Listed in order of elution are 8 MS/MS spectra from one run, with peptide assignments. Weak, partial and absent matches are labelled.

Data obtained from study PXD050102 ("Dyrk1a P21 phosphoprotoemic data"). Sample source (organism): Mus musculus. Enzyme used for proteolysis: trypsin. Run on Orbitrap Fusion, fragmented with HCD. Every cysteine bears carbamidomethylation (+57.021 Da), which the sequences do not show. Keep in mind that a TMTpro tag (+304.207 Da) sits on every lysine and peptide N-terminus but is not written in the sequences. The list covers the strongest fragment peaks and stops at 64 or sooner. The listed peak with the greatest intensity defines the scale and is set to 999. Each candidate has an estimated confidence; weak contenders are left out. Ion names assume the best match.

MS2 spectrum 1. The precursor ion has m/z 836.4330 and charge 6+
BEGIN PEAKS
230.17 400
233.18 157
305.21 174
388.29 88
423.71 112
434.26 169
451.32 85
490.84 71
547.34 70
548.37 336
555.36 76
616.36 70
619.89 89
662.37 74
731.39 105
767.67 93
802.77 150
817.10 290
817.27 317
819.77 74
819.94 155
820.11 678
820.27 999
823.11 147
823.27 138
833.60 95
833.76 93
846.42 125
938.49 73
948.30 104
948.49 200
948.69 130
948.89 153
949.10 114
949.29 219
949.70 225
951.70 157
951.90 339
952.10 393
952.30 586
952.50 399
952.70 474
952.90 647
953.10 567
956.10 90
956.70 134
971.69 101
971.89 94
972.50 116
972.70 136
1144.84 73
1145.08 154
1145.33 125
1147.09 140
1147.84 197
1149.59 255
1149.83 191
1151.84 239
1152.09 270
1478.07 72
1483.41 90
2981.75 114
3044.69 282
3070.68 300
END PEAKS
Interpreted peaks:
451.32 → y1
547.34 → b2
1145.08 → y18-H2O²⁺
305.21 → intact tag
Top candidate: LELQEEPGGRRGHHIFMVSLDFTLFQDTM(ox)AMGGELQGLK with an M+1 precursor (0.20) or NFS(ph)IEQYSKFMTLLDMLLHNLQTLHMSLEDS(ph)IK with an M+1 precursor (0.10) or NFSIEQYSKFMTLLDMLLHNLQTLHMS(ph)LEDS(ph)IK with an M+1 precursor (0.10) or something unlisted (0.60)

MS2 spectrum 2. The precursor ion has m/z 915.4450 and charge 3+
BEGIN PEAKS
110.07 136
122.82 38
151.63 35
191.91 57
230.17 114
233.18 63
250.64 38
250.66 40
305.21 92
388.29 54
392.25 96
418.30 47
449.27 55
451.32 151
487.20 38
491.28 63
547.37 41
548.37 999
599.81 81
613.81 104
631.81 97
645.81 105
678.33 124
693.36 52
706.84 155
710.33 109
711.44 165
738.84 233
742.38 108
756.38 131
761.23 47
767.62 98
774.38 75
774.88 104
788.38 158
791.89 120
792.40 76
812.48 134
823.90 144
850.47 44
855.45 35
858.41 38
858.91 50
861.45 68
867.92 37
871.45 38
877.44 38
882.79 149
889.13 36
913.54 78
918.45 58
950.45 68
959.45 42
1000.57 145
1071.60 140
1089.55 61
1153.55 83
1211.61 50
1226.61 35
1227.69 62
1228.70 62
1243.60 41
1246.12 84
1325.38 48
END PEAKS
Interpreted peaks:
451.32 → y1
548.37 → y2
711.44 → y3
812.48 → y4
913.54 → y5
1000.57 → y6
1071.60 → y7
1227.69 → y9
392.25 → b1
449.27 → b2
693.36 → b4
1153.55 → b8-H3PO4
645.81 → b9-H3PO4²⁺
710.33 → b10-H3PO4²⁺
738.84 → b11-H3PO4²⁺
788.38 → b12-H3PO4²⁺
823.90 → b13-H3PO4²⁺
882.79 → parent-H3PO4³⁺
110.07 → imm(H)
305.21 → intact tag
1228.70 → y9+i
Top candidate: SGPM(ox)YLS(ph)DHEGVASTTYPK (0.99)
Chemical formula: C105[13C]14H185N24[15N]4O41PS
Monoisotopic mass: 2743.3061 Da
Taxon: Mus musculus
Order not shown by the fragments: P3-M4, Y5-E10, G11-V12

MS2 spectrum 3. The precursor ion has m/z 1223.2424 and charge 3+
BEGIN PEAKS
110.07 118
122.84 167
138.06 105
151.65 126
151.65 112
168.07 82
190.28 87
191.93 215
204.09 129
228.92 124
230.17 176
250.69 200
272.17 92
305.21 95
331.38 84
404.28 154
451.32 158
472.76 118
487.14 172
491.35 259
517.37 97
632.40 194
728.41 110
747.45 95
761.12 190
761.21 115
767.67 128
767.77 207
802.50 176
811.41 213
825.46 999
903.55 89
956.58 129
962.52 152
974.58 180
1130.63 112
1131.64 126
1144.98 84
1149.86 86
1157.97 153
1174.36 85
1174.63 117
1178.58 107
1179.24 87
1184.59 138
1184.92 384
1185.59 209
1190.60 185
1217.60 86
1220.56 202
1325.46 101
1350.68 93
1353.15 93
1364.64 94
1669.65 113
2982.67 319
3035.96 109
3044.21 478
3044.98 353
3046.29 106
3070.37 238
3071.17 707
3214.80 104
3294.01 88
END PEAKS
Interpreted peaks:
272.17 → y2
728.41 → y8
825.46 → y9
962.52 → y10
811.41 → y19²⁺
1220.56 → y29²⁺
404.28 → b1
517.37 → b2
632.40 → b3
802.50 → b5
903.55 → b6
974.58 → b7
472.76 → y10-H2O²⁺
956.58 → b7-H2O
1130.63 → b9-H3PO4
1190.60 → parent-H3PO4³⁺
110.07 → imm(H)
305.21 → intact tag
1131.64 → b9-H3PO4+i
Top candidate: VLDGLTASS(ph)PGSGSSSGSN(deam)SGGAGSGSVHPGGTAGLPR (0.85) or something unlisted (0.15)
Chemical formula: C140[13C]7H241N44[15N]2O61P
Monoisotopic mass: 3666.7083 Da
Taxon: Mus musculus
Order not shown by the fragments: G4-L5, S8-S9, P10-N19, S20-V28, G31-L36, P37-R38

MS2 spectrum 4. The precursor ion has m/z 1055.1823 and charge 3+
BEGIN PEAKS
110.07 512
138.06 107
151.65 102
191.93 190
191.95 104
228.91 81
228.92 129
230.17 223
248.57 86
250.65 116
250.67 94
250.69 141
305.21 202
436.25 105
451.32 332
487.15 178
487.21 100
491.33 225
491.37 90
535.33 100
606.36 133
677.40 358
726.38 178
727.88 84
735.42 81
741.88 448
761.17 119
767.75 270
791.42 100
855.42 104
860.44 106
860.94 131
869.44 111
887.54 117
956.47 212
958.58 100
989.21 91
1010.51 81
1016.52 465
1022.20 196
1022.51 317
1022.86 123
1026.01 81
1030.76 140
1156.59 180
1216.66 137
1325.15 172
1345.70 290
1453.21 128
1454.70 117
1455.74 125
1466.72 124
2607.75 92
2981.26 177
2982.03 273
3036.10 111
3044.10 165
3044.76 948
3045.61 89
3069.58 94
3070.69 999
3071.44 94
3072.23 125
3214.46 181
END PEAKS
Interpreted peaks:
451.32 → y1
726.38 → y3
855.42 → y4
956.47 → y5
1156.59 → y7
436.25 → b1
535.33 → b2
606.36 → b3
677.40 → b4
887.54 → b6
958.58 → b7
1216.66 → b9
1345.70 → b10
741.88 → b11²⁺
791.42 → b12²⁺
1022.51 → parent-H3PO4³⁺
110.07 → imm(H)
305.21 → intact tag
Top candidate: MVAAPLAEEEHVSS(ph)ATSITECDK (0.55) or MVAAPLAEEEHVS(ph)SATSITECDK (0.35) or MVAAPLAEEEHVSSAT(ph)SITECDK (0.05)
The peaks do not settle the modification site.
Taxon: Mus musculus

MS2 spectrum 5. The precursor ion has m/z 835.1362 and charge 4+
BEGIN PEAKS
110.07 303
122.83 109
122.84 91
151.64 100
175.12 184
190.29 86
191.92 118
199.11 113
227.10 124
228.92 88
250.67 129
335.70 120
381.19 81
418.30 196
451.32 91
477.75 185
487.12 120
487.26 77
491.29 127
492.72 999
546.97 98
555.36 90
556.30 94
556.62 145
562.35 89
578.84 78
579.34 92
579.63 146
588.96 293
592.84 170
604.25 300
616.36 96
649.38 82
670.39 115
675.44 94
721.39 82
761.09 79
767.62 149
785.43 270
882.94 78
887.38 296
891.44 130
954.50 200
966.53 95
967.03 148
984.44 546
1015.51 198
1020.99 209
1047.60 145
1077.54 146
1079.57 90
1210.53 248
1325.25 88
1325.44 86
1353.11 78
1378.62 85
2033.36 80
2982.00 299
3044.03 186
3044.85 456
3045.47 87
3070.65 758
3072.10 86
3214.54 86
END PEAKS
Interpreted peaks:
175.12 → y1
604.25 → y5
887.38 → y7
984.44 → y8
492.72 → y8²⁺
1210.53 → y10
1378.62 → y12
418.30 → b1
555.36 → b2
670.39 → b3
335.70 → b3²⁺
882.94 → b14-H3PO4²⁺
1015.51 → b17-H3PO4²⁺
381.19 → internal PPW
110.07 → imm(H)
Top candidate: LHN(deam)GS(ph)AS(ph)PPRVPSPPPAPEPPWPCGDR (0.90)
Chemical formula: C135[13C]7H216N38[15N]2O47P2S
Monoisotopic mass: 3336.5113 Da
Taxon: Mus musculus
Order not shown by the fragments: G4-P15, P16-A17, P18-E19, P21-W22, P23-D26

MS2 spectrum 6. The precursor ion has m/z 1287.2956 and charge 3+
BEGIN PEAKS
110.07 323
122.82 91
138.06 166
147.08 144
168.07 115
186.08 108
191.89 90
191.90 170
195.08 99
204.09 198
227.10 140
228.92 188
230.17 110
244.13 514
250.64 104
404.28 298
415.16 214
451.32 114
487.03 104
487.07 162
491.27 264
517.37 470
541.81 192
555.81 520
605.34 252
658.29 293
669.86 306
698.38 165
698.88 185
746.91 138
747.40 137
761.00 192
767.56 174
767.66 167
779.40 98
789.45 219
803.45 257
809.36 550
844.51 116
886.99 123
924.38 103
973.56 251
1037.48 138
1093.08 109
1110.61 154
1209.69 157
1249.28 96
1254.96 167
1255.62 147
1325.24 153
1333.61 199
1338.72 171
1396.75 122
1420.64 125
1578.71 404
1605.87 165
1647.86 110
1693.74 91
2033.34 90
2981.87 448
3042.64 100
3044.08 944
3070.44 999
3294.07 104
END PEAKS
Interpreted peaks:
809.36 → y8
404.28 → b1
517.37 → b2
844.51 → b5
973.56 → b6
1110.61 → b7
555.81 → b7²⁺
1209.69 → b8
605.34 → b8²⁺
1338.72 → b9
669.86 → b9²⁺
698.38 → b10²⁺
746.91 → b11²⁺
1605.87 → b12
803.45 → b12²⁺
244.13 → internal GSV
110.07 → imm(H)
698.88 → b10²⁺+i
Top candidate: VIPTEEHVEGPLPS(ph)PVTNGTSPAQLNGGSVCSSR with an M+2 precursor (0.40) or VIPTEEHVEGPLPSPVTNGTS(ph)PAQLNGGSVCSSR with an M+2 precursor (0.30) or VIPTEEHVEGPLPSPVTNGT(ph)SPAQLNGGSVCSSR with an M+2 precursor (0.05) or VIPTEEHVEGPLPSPVT(ph)NGTSPAQLNGGSVCSSR with an M+2 precursor (0.05) or something unlisted (0.20)
The peaks do not settle the modification site.
Taxon: Mus musculus

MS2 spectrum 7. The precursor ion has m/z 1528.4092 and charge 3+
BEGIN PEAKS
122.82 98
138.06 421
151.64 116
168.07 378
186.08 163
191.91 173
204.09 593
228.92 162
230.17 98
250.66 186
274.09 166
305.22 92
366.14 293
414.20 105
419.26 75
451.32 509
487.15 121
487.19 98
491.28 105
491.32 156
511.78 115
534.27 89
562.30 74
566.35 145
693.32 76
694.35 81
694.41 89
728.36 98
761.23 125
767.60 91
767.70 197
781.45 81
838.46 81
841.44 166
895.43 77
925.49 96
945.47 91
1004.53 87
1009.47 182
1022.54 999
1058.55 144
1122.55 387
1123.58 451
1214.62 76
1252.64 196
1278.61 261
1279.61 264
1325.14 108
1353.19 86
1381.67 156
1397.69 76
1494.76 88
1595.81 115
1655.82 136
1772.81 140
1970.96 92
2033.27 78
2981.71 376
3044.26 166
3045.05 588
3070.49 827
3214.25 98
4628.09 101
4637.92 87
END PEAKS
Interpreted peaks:
451.32 → y1
566.35 → y2
694.41 → y3
781.45 → y4
838.46 → y5
925.49 → y6
1022.54 → y7
511.78 → y7²⁺
1123.58 → y8
562.30 → y8²⁺
1252.64 → y9
1381.67 → y10
1494.76 → y11
1595.81 → y12
419.26 → b1
694.35 → b3
895.43 → b6
1009.47 → b7
1122.55 → b8
1004.53 → y7-H2O
945.47 → b7-CH4SO
1058.55 → b8-CH4SO
1278.61 → b10-H3PO4
414.20 → internal QPST
305.22 → intact tag
1279.61 → b10-H3PO4+i
Top candidate: NQM(ox)GGSNISS(ph)PGLQPSTQLSNLGSTETLEETPSGSQDK with an M+2 precursor (0.30) or NQM(ox)GGSNISSPGLQPSTQLS(ph)NLGSTETLEETPSGSQDK with an M+2 precursor (0.10) or NQM(ox)GGSNISSPGLQPS(ph)TQLSNLGSTETLEETPSGSQDK with an M+2 precursor (0.10) or NQM(ox)GGSNISSPGLQPSTQLSNLGS(ph)TETLEETPSGSQDK with an M+2 precursor (0.10) or something unlisted (0.40)
The peaks do not settle the modification site.

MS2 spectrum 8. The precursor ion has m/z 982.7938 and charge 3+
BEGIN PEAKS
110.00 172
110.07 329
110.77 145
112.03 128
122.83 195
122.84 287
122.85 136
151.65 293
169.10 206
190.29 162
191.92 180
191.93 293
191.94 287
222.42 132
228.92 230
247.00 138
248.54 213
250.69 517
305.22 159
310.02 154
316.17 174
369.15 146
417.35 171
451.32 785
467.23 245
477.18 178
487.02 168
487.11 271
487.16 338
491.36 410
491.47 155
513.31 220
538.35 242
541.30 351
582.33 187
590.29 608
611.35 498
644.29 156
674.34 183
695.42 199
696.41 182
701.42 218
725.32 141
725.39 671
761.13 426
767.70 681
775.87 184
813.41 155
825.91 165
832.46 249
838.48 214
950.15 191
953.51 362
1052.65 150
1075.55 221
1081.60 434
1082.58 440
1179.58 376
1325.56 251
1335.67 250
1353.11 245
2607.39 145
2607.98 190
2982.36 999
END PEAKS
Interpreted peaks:
451.32 → y1
611.35 → y2
725.39 → y3
838.48 → y4
953.51 → y5
513.31 → b2
1179.58 → b8
590.29 → b8²⁺
674.34 → b10²⁺
582.33 → b3-H3PO4
695.42 → b4-H3PO4
467.23 → b6-H2O²⁺
1081.60 → b8-H3PO4
541.30 → b8-H3PO4²⁺
316.17 → internal PAF
110.07 → imm(H)
305.22 → intact tag
Top candidate: AHS(ph)LGTLDPAFTS(ph)TEDLNCK with an M+1 precursor (0.35) or AHS(ph)LGTLDPAFT(ph)STEDLNCK with an M+1 precursor (0.20) or AHSLGT(ph)LDPAFTS(ph)TEDLNCK with an M+1 precursor (0.15) or AHS(ph)LGTLDPAFTST(ph)EDLNCK with an M+1 precursor (0.10) or something unlisted (0.20)
The peaks do not settle the modification site.